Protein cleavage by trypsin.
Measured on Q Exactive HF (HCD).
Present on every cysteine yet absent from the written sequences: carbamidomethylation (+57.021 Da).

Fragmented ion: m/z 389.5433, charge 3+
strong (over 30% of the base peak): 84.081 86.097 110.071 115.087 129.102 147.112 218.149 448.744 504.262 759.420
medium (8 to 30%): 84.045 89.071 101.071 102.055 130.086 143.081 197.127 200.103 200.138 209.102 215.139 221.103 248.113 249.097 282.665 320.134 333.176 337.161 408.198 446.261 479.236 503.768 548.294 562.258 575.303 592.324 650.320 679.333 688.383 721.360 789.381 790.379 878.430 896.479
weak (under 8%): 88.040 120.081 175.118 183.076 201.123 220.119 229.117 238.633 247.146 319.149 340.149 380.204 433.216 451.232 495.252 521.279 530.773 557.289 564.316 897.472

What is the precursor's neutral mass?
In daltons, 1165.608, from (m/z − 1.00728) × 3.

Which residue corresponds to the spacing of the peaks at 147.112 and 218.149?
A gap of 71.037 fits alanine (A), residue mass 71.037.

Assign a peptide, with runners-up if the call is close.
1. AAQHALEIDAK, 0.99

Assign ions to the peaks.
- Imm-E-18, 84.045
- Imm-K-17, 84.081
- Imm-L/I, 86.097
- Imm-D, 88.040
- Imm-Q, 101.071
- Imm-E, 102.055
- Imm-H, 110.071
- a2, 115.087
- y1-18, 129.102
- y1-17, 130.086
- b2, 143.081
- y1, 147.112
- int(AQ), 200.103
- y2-18, 200.138
- y2-17, 201.123
- int(HA), 209.102
- y2, 218.149
- int(ID), 229.117
- y3, 333.176
- int(AQH), 337.161
- a4, 380.204
- b4, 408.198
- y4, 446.261
- y8(2+), 448.744
- int(HALE), 451.232
- b5, 479.236
- y9-18(2+), 503.768
- y9-17(2+), 504.262
- y10(2+), 548.294
- y5-18, 557.289
- y5, 575.303
- b6, 592.324
- y6, 688.383
- b7, 721.360
- y7, 759.420
- y8, 896.479

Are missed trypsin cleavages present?
No.

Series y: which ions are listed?
y1, y2, y3, y4, y5, y6, y7, y8 and y10.

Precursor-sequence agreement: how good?
Compared with the calculated m/z (389.5437), the error amounts to -0.9 ppm.

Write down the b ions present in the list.
b2, b4, b5, b6 and b7.